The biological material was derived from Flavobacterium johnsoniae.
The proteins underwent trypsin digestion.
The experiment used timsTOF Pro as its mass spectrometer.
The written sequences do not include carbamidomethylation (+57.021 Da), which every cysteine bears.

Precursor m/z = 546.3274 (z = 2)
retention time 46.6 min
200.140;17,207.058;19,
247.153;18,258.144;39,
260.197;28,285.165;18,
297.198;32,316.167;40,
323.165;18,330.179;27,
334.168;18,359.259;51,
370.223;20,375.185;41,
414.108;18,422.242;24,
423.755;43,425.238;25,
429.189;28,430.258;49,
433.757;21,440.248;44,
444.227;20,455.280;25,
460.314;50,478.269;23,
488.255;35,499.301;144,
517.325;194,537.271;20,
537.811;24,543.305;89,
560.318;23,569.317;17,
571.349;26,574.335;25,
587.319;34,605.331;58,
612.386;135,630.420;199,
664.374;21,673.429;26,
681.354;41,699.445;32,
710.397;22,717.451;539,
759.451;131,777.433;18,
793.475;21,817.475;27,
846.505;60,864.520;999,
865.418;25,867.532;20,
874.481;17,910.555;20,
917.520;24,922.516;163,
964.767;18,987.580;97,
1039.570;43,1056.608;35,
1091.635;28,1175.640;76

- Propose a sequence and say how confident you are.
  NIFSIGTVLK [99%]

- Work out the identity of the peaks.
  200.140 a2, 258.144 int. SIG, 260.197 y2, 423.755 y8-H2O²⁺, 444.227 b4-H2O, 460.314 y4, 537.811 precursor-NH3²⁺, 630.420 y6, 699.445 y7-H2O, 717.451 y7, 846.505 y8-H2O, 864.520 y8
Likely co-fragmented peptide: GIYFLPNLR (2+), giving 499.301 y4, 612.386 y5, 759.451 y6, 922.516 y7